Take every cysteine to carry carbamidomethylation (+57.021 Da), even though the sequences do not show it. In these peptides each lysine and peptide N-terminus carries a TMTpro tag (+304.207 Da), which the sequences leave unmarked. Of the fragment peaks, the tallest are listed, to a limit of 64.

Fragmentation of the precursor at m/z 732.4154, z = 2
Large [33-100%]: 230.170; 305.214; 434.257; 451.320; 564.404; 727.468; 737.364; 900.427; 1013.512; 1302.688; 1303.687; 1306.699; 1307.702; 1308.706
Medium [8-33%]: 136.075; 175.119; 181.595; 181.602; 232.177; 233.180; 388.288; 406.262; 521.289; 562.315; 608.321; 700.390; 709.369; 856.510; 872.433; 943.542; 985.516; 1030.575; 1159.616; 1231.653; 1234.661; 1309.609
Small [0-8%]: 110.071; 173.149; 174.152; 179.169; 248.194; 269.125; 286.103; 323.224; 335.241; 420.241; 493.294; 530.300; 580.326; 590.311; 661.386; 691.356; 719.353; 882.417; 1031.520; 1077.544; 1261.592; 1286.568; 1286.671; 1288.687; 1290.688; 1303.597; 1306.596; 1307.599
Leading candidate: ESSEYLK
Estimated confidence: 99%
PTMs: only the fixed ones
Chemical formula: C53[13C]14H108N10[15N]4O21
Order not fixed by the main ion series: none
Identified fragments: imm(Y) at 136.075; intact tag at 305.214; a(1) at 406.262; y(4)-NH3 2+ at 420.241; b(1) at 434.257; y(1) at 451.320; a(2) at 493.294; b(2) at 521.289; y(2) at 564.404; a(3) at 580.326; b(3)-H2O at 590.311; b(3) at 608.321; a(4) at 709.369; b(4)-H2O at 719.353; y(3) at 727.468; b(4) at 737.364; y(4) at 856.510; a(5) at 872.433; b(5)-H2O at 882.417; b(5) at 900.427; y(5) at 943.542; a(6) at 985.516; b(6) at 1013.512; y(6) at 1030.575

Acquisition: This one is from Mus musculus. A TMTpro 16-plex reference sample built from liver proteomes of eight genetically divergent mouse strains serves as a standard to measure reporter-ion interference, using peptides carrying strain-specific missense variants. The same mixed standard was injected in triplicate with three acquisition methods (high-resolution MS2, SPS-MS3, real-time-search MS3), each with and without FAIMS ion mobility. Conditions of this sample: material: liver; mixed channels: liver from 8 mouse strains (129S1/SvImJ, A/J, C57BL/6J, CAST/EiJ, NOD/ShiLtJ, NZO/HlLtJ, PWK/PhJ, WSB/EiJ). Enzyme used for proteolysis: trypsin. Data were collected with HCD fragmentation on Orbitrap Eclipse.